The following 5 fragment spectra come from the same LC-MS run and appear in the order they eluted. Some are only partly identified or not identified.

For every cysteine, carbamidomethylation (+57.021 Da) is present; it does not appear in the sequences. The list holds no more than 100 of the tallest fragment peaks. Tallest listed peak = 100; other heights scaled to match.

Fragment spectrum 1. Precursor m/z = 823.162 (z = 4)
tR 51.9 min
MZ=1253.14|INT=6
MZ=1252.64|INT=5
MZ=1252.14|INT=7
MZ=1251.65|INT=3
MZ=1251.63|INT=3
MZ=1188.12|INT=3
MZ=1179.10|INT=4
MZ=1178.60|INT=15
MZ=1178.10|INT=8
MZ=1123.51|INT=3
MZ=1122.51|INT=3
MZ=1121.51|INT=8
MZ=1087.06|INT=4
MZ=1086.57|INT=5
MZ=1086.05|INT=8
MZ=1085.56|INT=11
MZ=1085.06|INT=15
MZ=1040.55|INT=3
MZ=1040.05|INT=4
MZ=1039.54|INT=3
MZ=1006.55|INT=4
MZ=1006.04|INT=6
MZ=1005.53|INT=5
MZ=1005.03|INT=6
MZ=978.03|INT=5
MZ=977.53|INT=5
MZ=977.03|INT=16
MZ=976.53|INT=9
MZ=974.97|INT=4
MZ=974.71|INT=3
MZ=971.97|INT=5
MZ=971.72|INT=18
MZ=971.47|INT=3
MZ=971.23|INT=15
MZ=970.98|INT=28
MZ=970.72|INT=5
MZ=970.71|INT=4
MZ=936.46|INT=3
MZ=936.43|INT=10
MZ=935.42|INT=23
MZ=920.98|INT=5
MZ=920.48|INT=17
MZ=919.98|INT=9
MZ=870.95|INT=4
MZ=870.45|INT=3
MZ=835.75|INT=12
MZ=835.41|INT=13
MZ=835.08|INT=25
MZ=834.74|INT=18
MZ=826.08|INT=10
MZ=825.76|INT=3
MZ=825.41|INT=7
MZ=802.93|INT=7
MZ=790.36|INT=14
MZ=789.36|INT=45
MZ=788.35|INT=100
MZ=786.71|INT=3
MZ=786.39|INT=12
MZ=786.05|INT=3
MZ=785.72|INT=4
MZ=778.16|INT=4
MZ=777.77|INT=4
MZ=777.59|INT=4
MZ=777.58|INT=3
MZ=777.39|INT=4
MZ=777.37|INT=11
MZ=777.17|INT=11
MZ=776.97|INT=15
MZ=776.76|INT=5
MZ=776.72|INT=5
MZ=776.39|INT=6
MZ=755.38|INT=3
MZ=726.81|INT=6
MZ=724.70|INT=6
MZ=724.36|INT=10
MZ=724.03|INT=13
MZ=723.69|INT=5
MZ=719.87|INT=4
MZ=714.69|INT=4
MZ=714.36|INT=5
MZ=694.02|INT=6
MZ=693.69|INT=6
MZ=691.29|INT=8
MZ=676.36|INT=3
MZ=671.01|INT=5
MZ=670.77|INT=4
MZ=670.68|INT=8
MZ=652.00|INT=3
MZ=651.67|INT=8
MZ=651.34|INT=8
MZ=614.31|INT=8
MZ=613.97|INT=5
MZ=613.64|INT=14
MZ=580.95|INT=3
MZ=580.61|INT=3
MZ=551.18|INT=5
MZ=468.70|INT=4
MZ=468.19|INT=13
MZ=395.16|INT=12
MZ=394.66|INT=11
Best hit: YRVAQ(deam)VIHGRWAMLGVLGCWFPECINR
Reliability: 75%
Other candidates: other, probability 25%
Peak labels: y7(2+) at 468.19; b17(3+) at 651.67; b18(3+) at 670.68; y5 at 691.29; b19(3+) at 724.03; y6 at 788.35; y6 M+1 at 789.36; b21(3+) at 835.08; b16(2+) at 920.48; y7 at 935.42; y7 M+1 at 936.43; b17(2+) at 977.03; b19(2+) at 1085.06; y8 at 1121.51; y8 M+1 at 1122.51; b20(2+) at 1178.60

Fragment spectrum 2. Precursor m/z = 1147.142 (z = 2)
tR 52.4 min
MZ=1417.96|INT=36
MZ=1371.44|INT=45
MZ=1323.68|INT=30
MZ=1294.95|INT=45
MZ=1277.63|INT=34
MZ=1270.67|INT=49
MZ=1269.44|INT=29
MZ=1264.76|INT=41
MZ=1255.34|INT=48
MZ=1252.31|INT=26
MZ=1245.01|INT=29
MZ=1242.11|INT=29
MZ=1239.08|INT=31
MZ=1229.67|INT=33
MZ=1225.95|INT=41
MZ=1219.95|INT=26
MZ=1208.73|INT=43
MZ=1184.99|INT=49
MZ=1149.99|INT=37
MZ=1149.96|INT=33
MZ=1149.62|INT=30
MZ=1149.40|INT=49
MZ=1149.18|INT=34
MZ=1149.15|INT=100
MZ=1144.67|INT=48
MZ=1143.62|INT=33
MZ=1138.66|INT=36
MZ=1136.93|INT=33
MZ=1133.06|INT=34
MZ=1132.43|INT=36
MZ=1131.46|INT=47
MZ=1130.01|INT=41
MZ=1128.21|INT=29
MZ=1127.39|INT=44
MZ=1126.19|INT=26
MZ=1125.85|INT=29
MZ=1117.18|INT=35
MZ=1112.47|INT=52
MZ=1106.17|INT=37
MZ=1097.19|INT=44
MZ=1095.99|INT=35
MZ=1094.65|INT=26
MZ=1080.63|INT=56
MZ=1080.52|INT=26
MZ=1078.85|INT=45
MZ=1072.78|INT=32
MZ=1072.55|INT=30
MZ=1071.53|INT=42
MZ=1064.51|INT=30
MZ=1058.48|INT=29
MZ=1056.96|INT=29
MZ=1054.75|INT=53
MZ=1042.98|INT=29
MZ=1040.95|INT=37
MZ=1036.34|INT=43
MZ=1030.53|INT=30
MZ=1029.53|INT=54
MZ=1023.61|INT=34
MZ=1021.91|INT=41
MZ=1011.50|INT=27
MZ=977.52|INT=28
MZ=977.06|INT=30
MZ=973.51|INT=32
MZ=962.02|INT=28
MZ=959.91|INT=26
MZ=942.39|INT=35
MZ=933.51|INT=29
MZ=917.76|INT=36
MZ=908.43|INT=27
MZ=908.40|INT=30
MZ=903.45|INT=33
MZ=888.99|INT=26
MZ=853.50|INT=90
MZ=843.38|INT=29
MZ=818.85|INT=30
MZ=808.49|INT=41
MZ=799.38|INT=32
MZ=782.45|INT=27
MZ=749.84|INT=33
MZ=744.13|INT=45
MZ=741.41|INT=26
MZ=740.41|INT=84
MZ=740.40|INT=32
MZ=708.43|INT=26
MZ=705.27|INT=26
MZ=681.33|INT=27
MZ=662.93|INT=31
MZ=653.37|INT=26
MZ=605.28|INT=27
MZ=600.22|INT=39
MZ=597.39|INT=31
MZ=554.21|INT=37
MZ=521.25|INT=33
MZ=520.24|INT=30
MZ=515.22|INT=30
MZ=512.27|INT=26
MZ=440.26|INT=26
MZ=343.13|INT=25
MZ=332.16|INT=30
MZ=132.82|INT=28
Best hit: ASVIGAGLAIGLGAIGPGIGQGTASGK
Reliability: 50%
Other candidates: other, probability 50%
Peak labels: a4 at 343.13; y6 at 520.24; y8 at 705.27; b9 at 740.41; b9 M+1 at 741.41; b10 at 853.50; y21-18(2+) at 888.99; y22(2+) at 933.51; y23(2+) at 962.02; y12-18 at 1011.50; b12 at 1023.61; y12 at 1029.53; y12 M+1 at 1030.53; b13 at 1080.63; b15 at 1264.76; y15 at 1270.67

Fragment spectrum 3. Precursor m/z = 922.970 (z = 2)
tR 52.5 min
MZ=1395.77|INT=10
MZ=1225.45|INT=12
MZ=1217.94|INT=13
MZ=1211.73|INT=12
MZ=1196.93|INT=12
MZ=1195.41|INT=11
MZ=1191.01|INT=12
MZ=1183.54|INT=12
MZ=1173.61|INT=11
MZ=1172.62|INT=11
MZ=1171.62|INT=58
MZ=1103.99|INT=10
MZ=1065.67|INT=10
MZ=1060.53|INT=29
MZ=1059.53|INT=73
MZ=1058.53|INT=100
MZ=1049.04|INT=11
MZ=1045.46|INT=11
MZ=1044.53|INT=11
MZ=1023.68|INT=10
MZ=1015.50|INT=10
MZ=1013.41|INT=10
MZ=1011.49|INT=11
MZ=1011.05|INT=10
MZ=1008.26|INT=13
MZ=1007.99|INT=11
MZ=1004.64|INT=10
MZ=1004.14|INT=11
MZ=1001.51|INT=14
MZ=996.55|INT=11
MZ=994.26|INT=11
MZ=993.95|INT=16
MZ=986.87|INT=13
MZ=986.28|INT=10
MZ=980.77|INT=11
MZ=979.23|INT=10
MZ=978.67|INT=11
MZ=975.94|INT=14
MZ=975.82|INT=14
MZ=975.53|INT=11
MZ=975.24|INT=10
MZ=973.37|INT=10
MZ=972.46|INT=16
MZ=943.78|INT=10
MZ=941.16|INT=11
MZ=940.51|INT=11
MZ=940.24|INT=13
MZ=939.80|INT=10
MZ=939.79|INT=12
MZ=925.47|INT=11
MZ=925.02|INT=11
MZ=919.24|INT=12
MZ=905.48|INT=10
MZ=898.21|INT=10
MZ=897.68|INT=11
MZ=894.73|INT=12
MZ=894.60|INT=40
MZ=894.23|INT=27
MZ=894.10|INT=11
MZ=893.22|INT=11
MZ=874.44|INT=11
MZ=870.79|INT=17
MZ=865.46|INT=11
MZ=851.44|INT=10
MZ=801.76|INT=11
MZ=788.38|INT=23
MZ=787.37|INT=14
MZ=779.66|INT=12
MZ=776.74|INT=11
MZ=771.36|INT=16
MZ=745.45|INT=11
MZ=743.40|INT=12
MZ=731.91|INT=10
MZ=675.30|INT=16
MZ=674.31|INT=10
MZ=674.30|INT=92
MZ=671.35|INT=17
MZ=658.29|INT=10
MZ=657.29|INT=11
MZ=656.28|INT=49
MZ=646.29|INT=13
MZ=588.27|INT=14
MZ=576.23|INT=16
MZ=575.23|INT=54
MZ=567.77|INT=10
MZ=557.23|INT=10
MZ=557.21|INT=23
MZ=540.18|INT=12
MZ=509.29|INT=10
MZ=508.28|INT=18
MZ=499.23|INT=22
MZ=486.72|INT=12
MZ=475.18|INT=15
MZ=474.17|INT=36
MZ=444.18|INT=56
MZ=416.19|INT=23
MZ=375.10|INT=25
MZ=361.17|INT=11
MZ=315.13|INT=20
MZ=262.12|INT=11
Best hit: TVNQ(deam)MVIGGAMAYTFLK
Reliability: 75%
Other candidates: TVN(deam)QMVIGGAMAYTFLK, probability 20%
Same sequence; the site is what is uncertain.
Peak labels under the best match: b3 at 315.13; a4 at 416.19; b4 at 444.18; y4 at 508.28; b5-18 at 557.21; b5 at 575.23; b5 M+1 at 576.23; a6 at 646.29; b6-18 at 656.28; y5 at 671.35; b6 at 674.30; b7 at 787.37; b10 at 972.46; b10 M+1 at 973.37; y9 at 1001.51; y10 at 1058.53; y10 M+1 at 1059.53; y11 at 1171.62; y11 M+1 at 1172.62

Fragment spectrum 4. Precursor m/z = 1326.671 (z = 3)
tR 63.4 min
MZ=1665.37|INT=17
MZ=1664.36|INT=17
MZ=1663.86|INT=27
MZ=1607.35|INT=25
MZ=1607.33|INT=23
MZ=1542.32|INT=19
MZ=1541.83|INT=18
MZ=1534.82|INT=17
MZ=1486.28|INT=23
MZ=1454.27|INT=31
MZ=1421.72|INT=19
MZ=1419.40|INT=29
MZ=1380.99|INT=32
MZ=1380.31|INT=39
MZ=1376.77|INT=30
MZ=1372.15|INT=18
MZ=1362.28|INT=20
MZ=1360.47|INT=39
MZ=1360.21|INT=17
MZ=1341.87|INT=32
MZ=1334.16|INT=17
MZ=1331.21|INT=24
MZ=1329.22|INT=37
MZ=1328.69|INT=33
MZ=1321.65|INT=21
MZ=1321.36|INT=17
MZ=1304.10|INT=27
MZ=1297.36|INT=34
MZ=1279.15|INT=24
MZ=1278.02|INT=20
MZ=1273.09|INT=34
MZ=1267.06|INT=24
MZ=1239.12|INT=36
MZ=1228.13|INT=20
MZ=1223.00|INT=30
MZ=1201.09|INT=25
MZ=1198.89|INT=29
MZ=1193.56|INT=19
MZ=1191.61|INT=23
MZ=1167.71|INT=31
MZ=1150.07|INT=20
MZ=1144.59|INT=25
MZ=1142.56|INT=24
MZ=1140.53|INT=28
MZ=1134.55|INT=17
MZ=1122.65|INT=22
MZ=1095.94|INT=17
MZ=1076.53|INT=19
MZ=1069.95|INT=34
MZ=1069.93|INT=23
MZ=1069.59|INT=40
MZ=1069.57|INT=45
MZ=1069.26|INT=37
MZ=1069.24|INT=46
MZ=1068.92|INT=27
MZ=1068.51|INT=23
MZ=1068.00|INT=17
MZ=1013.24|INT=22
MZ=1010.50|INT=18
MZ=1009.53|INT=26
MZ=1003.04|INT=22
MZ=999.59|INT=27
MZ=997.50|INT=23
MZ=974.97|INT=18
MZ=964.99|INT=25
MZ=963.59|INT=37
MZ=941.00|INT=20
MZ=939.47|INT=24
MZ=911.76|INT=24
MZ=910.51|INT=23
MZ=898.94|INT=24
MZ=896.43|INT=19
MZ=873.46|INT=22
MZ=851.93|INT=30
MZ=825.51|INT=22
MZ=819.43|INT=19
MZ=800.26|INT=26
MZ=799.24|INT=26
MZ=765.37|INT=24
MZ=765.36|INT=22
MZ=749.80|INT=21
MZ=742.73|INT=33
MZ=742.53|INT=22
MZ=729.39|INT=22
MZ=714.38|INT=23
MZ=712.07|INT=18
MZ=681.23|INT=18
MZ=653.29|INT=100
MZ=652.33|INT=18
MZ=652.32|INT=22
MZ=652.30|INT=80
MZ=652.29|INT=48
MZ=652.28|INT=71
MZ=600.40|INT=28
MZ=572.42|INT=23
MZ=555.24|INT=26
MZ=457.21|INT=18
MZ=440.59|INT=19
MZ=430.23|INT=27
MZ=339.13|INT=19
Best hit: EMQSEAGAAGALHGALAAGAIATTFTASQGLLLMIPNMYK at M+1
Reliability: 25%
Other candidates: EMQSEAGAAGALHGALAAGAIATTFTASQ(deam)GLLLMIPNMYK, probability 20%; other, probability 55%
Peak labels under the best match: y4 at 555.24; y5 at 652.30; y6 at 765.37; y7 at 896.43; b21(2+) at 939.47; b22(2+) at 974.97; y8 at 1009.53; y8 M+1 at 1010.50; y9 at 1122.65; y21(2+) at 1142.56; b28(2+) at 1279.15; y26(2+) or b29-18(2+) at 1334.16

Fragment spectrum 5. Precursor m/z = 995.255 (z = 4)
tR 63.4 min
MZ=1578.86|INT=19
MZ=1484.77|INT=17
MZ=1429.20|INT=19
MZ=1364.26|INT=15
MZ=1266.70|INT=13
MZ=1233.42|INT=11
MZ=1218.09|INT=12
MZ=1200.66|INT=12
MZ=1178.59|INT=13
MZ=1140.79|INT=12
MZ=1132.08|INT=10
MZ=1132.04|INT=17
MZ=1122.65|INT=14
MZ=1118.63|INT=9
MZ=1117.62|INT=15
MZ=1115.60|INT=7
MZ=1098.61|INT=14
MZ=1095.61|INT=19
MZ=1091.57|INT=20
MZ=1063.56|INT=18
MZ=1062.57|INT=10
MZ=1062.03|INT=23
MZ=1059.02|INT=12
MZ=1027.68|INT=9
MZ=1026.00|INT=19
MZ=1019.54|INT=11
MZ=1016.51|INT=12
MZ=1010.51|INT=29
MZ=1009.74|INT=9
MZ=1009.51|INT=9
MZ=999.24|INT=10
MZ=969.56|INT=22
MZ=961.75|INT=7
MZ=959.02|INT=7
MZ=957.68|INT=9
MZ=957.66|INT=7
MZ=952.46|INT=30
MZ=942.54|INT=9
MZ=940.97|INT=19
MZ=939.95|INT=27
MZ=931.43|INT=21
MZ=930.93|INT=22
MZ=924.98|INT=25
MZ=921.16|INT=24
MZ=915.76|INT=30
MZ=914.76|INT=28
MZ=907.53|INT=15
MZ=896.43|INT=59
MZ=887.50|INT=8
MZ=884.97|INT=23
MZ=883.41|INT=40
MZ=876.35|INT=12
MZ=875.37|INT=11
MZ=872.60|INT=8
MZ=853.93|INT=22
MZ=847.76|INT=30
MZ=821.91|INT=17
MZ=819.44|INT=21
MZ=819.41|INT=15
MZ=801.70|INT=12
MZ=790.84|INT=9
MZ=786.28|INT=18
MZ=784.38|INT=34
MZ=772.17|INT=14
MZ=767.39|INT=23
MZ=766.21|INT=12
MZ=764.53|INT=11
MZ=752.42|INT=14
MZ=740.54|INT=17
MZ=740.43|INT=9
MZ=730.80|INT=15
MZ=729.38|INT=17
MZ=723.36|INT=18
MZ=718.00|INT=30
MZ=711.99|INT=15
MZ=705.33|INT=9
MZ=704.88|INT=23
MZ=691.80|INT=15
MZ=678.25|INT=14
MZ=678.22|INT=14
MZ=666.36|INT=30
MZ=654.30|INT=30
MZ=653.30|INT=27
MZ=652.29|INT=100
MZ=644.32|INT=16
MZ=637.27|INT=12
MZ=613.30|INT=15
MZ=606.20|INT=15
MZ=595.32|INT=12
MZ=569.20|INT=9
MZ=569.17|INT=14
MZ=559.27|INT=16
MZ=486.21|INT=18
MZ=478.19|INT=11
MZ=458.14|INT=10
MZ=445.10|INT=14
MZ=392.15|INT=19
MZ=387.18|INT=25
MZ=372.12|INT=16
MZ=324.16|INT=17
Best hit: EMQ(deam)SEAGAAGALHGALAAGAIATTFTASQGLLLMIPNMYK
Reliability: 30%
Other candidates: EMQSEAGAAGALHGALAAGAIATTFTASQGLLLMIPNMYK at M+1, probability 25%; other, probability 45%
The 1 Da shift has two readings: isotope or deamidation.
Peak labels under the best match: b3-18 at 372.12; b5 at 606.20; y5 at 652.29; y5 M+1 at 653.30; b15(2+) at 691.80; b18(2+) at 819.44; b9 at 876.35; b20(2+) at 883.41; y7 at 896.43; b21(2+) at 939.95; y8 at 1009.51; b23(2+) at 1026.00; b12 at 1117.62; b12 M+1 at 1118.63; y9 at 1122.65; b26(2+) at 1200.66; y14 at 1578.86

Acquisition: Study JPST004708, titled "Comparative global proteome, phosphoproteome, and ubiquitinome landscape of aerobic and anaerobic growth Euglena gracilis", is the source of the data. Sample organism: Euglena gracilis. Proteins were proteolysed with trypsin. Fragment m/z values are accurate only to about 0.5.